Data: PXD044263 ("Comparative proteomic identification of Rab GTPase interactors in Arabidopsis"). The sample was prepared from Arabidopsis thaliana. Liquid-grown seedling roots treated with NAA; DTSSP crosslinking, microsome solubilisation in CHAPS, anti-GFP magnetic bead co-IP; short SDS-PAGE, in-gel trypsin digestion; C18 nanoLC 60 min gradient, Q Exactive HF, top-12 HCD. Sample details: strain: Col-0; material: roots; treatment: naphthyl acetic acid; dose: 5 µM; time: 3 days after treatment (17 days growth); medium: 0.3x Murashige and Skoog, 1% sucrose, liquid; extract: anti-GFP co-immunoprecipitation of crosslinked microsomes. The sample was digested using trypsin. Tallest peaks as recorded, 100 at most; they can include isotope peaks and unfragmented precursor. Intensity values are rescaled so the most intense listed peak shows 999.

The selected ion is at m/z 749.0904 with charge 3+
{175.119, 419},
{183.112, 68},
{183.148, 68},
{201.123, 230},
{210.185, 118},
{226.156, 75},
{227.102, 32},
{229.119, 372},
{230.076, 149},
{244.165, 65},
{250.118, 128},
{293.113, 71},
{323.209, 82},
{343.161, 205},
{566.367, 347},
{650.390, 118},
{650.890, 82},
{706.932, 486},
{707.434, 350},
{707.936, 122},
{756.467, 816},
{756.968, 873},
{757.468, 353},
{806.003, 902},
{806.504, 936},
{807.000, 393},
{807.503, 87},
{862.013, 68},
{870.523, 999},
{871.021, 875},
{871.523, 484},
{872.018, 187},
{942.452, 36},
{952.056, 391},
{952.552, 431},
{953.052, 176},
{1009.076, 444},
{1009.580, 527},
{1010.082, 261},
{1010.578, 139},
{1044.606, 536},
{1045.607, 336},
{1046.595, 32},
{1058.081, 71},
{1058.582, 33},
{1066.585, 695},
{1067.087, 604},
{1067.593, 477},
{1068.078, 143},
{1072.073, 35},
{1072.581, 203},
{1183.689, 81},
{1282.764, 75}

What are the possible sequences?
IDNYEVVIVRPLSSVSSLVR, 0.99

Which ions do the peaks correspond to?
175.119,y1
201.123,a2
229.119,b2
230.076,DN internal
293.113,YE internal
343.161,b3
650.390,y12 2+
650.890,y12 2+ isotope
706.932,y13 2+
707.434,y13 2+ isotope
707.936,y13 2+ 2nd isotope
756.467,y14 2+
756.968,y14 2+ isotope
757.468,y14 2+ 2nd isotope
806.003,y15 2+
806.504,y15 2+ isotope
807.000,y15 2+ 2nd isotope
807.503,y15 2+ 3rd isotope
862.013,y16-NH3 2+
870.523,y16 2+
871.021,y16 2+ isotope
871.523,y16 2+ 2nd isotope
872.018,y16 2+ 3rd isotope
952.056,y17 2+
952.552,y17 2+ isotope
953.052,y17 2+ 2nd isotope
1009.076,y18 2+
1009.580,y18 2+ isotope
1010.082,y18 2+ 2nd isotope
1010.578,y18 2+ 3rd isotope
1044.606,y10
1045.607,y10 isotope
1058.081,y19-NH3 2+
1058.582,y19-NH3 2+ isotope
1066.585,y19 2+
1067.087,y19 2+ isotope
1067.593,y19 2+ 2nd isotope
1183.689,y11-NH3